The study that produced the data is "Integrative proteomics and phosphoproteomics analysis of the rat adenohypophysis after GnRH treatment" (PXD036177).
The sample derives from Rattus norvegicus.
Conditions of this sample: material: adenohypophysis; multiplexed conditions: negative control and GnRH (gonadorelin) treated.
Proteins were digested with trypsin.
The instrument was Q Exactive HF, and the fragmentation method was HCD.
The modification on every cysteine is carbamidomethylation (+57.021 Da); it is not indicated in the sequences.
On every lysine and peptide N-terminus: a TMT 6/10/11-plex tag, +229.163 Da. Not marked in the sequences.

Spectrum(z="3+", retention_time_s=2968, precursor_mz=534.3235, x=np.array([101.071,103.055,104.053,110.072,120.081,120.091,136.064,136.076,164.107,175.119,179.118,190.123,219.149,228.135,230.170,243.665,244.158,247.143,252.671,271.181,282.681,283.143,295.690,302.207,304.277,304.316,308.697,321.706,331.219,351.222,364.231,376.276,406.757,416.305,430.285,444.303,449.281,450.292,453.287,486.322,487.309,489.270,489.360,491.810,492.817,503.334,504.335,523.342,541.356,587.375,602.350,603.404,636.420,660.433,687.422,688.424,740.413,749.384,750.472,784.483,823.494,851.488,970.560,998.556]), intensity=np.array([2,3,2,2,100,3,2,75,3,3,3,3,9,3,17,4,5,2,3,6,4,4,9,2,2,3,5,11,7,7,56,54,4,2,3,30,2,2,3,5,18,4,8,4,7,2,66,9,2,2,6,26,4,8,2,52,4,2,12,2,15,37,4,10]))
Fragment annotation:
101.07: immonium Q
120.08: immonium F
136.08: immonium Y
219.15: internal FV-CO
228.14: internal VQ
230.17: whole tag
244.16: y2-NH3^2+
247.14: internal FV
252.67: y2^2+
302.21: y3^2+
331.22: b1
376.28: y1
416.31: a2
444.30: b2
486.32: y2-H2O
487.31: y2-NH3
504.34: y2
523.34: b3-H2O
541.36: b3
603.40: y3
660.43: a4
688.42: b4
750.47: y4
823.49: a5
851.49: b5
970.56: a6
998.56: b6
Ranking:
1) TLPFYFVQK - high
Calculated mass: 1599.9430 Da; Precursor mass error: +3.5 ppm; Cleavages seen: 8 of 8; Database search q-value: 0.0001; Protein's organism: Rattus norvegicus; Neutral mass: 1599.949 Da; Order not shown by the fragments: none